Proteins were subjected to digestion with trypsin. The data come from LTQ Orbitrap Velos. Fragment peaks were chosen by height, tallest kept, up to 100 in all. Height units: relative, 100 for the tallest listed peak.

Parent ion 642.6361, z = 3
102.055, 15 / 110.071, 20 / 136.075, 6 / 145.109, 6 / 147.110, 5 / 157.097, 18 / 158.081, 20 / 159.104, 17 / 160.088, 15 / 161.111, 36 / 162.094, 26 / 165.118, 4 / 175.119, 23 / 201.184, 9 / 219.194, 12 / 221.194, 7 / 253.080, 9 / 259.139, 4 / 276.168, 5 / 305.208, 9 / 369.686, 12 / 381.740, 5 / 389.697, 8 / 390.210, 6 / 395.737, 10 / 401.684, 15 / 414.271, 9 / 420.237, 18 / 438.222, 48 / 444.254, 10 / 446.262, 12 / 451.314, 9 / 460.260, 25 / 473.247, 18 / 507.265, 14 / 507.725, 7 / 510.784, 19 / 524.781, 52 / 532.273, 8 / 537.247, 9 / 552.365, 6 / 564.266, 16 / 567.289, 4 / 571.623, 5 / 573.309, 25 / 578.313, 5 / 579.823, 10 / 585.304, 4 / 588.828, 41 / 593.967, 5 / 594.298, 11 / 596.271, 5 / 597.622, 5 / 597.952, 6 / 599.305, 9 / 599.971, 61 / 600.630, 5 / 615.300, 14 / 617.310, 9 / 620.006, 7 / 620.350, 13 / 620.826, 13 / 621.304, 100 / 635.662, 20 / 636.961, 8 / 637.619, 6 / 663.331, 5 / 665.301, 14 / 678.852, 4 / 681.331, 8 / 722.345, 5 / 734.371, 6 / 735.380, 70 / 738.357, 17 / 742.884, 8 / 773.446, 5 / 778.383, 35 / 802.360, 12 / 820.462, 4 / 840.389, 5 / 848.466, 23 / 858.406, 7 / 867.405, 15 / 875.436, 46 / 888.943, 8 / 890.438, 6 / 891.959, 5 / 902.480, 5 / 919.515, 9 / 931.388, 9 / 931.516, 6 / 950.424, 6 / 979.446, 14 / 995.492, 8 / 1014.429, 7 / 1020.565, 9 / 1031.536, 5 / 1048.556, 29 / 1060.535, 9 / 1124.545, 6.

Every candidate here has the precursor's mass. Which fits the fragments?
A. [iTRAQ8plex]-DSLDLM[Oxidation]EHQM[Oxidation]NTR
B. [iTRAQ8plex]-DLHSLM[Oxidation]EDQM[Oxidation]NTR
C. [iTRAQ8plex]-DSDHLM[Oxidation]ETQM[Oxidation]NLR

Which one? A, [iTRAQ8plex]-DSLDLM[Oxidation]EHQM[Oxidation]NTR. How many b and y ions does each candidate match? 16 for A, 6 for B and 5 for C.

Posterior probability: 99%
Fragment assignments: 621.30 = precursor-CH4SO^3+, 735.38 = b4, 175.12 = y1, 848.47 = b5, 110.07 = immonium H, 473.25 = y4-CH4SO, 420.24 = b1, 738.36 = y6-CH4SO, 564.27 = y9-CH4SO^2+, 867.41 = b12-H2O^2+, 102.06 = immonium E, 401.68 = y6^2+, 507.27 = b2, 665.30 = y5, 620.35 = b3, 802.36 = y6, 369.69 = y6-CH4SO^2+, 537.25 = y4, 931.39 = y7, 636.96 = precursor-NH3^3+, 995.49 = b6, 1124.55 = b7, 390.21 = y3, 276.17 = y2, 596.27 = y9^2+, 259.14 = y2-NH3